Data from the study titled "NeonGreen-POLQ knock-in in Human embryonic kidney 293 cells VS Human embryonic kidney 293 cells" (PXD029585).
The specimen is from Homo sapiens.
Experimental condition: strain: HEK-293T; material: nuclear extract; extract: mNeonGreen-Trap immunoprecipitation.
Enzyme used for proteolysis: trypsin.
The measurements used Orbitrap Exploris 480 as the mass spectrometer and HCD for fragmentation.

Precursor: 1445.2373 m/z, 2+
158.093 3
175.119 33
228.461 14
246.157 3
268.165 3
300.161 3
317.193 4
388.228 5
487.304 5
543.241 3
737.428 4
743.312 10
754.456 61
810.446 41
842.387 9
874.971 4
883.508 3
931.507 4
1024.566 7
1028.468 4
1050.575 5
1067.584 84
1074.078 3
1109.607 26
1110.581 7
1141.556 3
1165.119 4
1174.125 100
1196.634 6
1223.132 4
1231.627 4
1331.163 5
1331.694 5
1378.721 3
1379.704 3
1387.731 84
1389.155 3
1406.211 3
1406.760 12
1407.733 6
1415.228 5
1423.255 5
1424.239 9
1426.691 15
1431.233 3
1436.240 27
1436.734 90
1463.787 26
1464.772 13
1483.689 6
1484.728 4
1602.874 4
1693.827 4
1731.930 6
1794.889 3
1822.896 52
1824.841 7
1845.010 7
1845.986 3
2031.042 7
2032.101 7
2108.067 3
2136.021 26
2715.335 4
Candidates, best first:
1) DLAQDEAVWLERGPLEPSEPAVVAAAR | 99%
Formula: C127H201N35O42
Monoisotopic mass: 2888.4668 Da
Precursor error: -2.3 ppm
Cleavages seen: 22 of 26
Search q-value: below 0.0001
From protein: DNA-3-methyladenine glycosylase (MPG, P29372)
Location: 235-261
Precursor neutral mass: 2888.460 Da
Stretches of unproven order: P14-L15, P17-S18, P20-V22
Peak annotations:
158.093 3 y1-NH3
175.119 33 y1
228.461 14 unassigned
246.157 3 y2
268.165 3 int. GPL
300.161 3 b3
317.193 4 y3
388.228 5 y4
487.304 5 y5
543.241 3 b5
737.428 4 y8-NH3
743.312 10 b7
754.456 61 y8
810.446 41 y16²⁺
842.387 9 b8
874.971 4 y17²⁺
883.508 3 y9
931.507 4 y18²⁺
1024.566 7 y19²⁺
1028.468 4 b9
1050.575 5 y11-NH3
1067.584 84 y11
1074.078 3 y20²⁺
1109.607 26 y21²⁺
1110.581 7 unassigned
1141.556 3 b10
1165.119 4 y22-H2O²⁺
1174.125 100 y22²⁺
1196.634 6 y12
1223.132 4 y23-NH3²⁺
1231.627 4 y23²⁺
1331.163 5 y25²⁺
1331.694 5 unassigned
1378.721 3 y26-H2O²⁺
1379.704 3 unassigned
1387.731 84 y26²⁺
1389.155 3 unassigned
1406.211 3 unassigned
1406.760 12 y14
1407.733 6 unassigned
1415.228 5 unassigned
1423.255 5 unassigned
1424.239 9 unassigned
1426.691 15 b12
1431.233 3 unassigned
1436.240 27 parent-H2O²⁺
1436.734 90 parent-NH3²⁺
1463.787 26 y15
1464.772 13 unassigned
1483.689 6 b13
1484.728 4 unassigned
1602.874 4 y16-NH3
1693.827 4 b15
1731.930 6 y17-NH3
1794.889 3 unassigned
1822.896 52 b16
1824.841 7 unassigned
1845.010 7 y18-NH3
1845.986 3 unassigned
2031.042 7 y19-NH3
2032.101 7 unassigned
2108.067 3 unassigned
2136.021 26 b19
2715.335 4 b26